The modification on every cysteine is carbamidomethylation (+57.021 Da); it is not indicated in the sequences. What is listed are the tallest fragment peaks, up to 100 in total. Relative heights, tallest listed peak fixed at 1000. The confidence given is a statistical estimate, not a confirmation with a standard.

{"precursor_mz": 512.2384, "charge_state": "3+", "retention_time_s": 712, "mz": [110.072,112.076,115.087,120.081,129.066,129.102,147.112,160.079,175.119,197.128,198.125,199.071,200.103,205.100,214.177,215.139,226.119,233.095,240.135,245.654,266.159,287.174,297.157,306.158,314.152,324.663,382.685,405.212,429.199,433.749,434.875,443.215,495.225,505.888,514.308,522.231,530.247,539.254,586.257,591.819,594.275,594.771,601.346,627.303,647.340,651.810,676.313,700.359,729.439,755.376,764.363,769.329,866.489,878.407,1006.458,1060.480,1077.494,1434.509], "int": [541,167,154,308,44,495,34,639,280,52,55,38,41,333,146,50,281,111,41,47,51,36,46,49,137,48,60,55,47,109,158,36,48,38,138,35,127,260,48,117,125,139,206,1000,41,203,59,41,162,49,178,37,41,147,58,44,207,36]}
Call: MTPQAQNHPSHMR (confidence 99%)
Mass error: +0.3 ppm
Bond coverage: 10 of 12
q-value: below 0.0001
Protein: Wiskott-Aldrich syndrome protein family member (DPMN_050697, A0A9D4HNB3)
Residues: 304-316
Organism: Dreissena polymorpha
Observed mass: 1533.693 Da
Order not fixed by the main ion series: M1-T2, P3-Q4
Peak labels:
y1 +R	175.12
y2 +M	306.16
y3 +H	443.22
y4 +S	530.25
y5 +P	627.30
y5++	314.15
y6 +H	764.36
y6++	382.69
y7 +N	878.41
y8 +Q	1006.46
y9 +A	1077.49
y9++	539.25
y11++ +PQ	651.81
y11+++	434.88
b2 +MT	233.10
y8-NH3++	495.23
y9-NH3	1060.48
y10-H2O++	594.28
y10-NH3++	594.77
a2	205.10
internal-PQ-CO	198.13
internal-QA	200.10
internal-PQ	226.12
internal-PQA	297.16
internal-PQAQNH	676.31
immonium H	110.07

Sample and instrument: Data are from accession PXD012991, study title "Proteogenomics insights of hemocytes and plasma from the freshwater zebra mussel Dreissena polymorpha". The sample is from Dreissena polymorpha. Digestion of the proteins employed trypsin. The experiment used Q Exactive as its mass spectrometer.